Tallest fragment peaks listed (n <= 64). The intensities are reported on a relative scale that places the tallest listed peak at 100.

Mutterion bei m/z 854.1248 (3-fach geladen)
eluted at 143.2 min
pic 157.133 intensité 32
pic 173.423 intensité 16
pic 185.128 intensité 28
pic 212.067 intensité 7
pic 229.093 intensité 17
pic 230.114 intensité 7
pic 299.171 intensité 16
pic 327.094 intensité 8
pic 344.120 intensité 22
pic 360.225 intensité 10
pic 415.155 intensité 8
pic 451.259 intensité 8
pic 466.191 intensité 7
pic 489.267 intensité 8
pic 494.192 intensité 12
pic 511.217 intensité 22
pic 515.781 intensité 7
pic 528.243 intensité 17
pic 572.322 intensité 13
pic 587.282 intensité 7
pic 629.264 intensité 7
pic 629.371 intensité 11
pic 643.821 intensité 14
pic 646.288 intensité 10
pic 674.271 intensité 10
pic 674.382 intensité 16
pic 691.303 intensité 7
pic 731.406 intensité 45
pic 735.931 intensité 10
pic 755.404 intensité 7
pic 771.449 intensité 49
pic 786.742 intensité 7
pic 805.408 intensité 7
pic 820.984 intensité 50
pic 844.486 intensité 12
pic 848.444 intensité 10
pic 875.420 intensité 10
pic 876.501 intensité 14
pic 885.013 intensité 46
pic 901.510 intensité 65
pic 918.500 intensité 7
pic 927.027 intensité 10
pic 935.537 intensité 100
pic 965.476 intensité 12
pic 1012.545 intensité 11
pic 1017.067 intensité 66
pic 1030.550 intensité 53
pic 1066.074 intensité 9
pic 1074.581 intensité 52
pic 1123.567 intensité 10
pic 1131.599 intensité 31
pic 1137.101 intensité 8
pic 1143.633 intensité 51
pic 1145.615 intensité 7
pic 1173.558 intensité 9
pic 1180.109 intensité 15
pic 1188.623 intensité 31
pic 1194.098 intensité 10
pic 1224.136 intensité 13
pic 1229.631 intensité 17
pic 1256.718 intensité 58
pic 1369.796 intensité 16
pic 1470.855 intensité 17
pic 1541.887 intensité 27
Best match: LANNDYTQVATIILEGLGGKENVK, probability 99%
Modifications: none | Theoretical neutral mass: 2559.3544 Da | Residues whose order the peaks leave open: G19-K20, N22-K24
Peaks accounted for: 935.54 -> y18^2+, 1017.07 -> y19^2+, 901.51 -> y9, 1256.72 -> y12, 1030.55 -> y10, 1074.58 -> y20^2+, 1143.63 -> y11, 820.98 -> y16^2+, 771.45 -> y15^2+, 885.01 -> y17^2+, 731.41 -> y7, 157.13 -> a2, 1188.62 -> y22^2+, 1131.60 -> y21^2+, 185.13 -> b2, 1541.89 -> y15, 511.22 -> b5-NH3, 344.12 -> int NND, 528.24 -> b5, 1470.86 -> y14, 229.09 -> int NN, 299.17 -> b3, 1369.80 -> y13, 674.38 -> y6, 1180.11 -> y22-NH3^2+, 876.50 -> y17-NH3^2+, 1224.14 -> y23^2+, 572.32 -> y11^2+, 844.49 -> y8, 494.19 -> int NDYT, 1012.55 -> y10-H2O, 735.93 -> y14^2+, 360.23 -> y3, 927.03 -> y18-NH3^2+, 848.44 -> parent-NH3^3+, 674.27 -> b6-NH3, 1066.07 -> y20-NH3^2+, 1173.56 -> b11-H2O, 489.27 -> y4, 415.16 -> int ANND, 451.26 -> y9^2+, 691.30 -> b6, 230.11 -> int TQ, 515.78 -> y10^2+

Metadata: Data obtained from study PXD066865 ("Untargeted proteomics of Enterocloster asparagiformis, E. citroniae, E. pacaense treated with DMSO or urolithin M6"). Sample conditions: material: cell lysate; treatment: vehicle (DMSO); time: 4 h. Cleavage enzyme: trypsin. The instrument used was Orbitrap Fusion.